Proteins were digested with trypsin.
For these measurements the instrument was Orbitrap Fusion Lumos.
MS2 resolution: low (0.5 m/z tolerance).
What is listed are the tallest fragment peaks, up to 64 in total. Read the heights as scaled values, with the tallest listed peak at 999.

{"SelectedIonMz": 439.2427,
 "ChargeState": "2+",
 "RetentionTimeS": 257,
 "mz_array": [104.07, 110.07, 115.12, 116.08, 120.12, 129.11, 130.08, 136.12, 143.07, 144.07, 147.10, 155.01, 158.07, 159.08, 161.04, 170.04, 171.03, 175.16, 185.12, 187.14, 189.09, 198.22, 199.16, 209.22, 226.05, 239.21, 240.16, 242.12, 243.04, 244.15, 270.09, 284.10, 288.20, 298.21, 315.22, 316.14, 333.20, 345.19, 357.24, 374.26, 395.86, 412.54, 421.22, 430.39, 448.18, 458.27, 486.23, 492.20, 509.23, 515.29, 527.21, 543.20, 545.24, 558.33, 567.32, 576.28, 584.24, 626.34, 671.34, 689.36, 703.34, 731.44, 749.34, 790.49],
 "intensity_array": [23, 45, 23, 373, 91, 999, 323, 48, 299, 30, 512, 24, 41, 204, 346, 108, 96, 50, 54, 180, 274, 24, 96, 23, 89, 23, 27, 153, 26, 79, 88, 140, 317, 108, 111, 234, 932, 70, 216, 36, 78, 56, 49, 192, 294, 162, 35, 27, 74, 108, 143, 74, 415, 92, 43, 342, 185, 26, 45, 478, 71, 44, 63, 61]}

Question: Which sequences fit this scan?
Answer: STLKDWK
How sure: almost certain

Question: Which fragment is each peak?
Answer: 129.11 y1-H2O+, 333.20 y2+, 147.10 y1+, 689.36 y5+, 545.24 b5+, 161.04 a2+, 576.28 y4+, 448.18 y3+, 189.09 b2+, 316.14 y2-NH3+, 159.08 Imm-W, 527.21 b5-H2O+, 284.10 b3-H2O+, 315.22 y2-H2O+, 558.33 y4-H2O+, 395.86 y6++, 703.34 a6+, 345.19 y5++, 790.49 y6+, 671.34 y5-H2O+, 731.44 b6+

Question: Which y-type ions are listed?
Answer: y1, y2, y3, y4, y5 and y6.

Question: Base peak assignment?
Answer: Peak m/z 129.11 -> y1-H2O+: the last residue (K), charge 1+ after loss of water.

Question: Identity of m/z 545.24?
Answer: At m/z 545.24: b5+, corresponding to the first 5 residues (STLKD), charge 1+.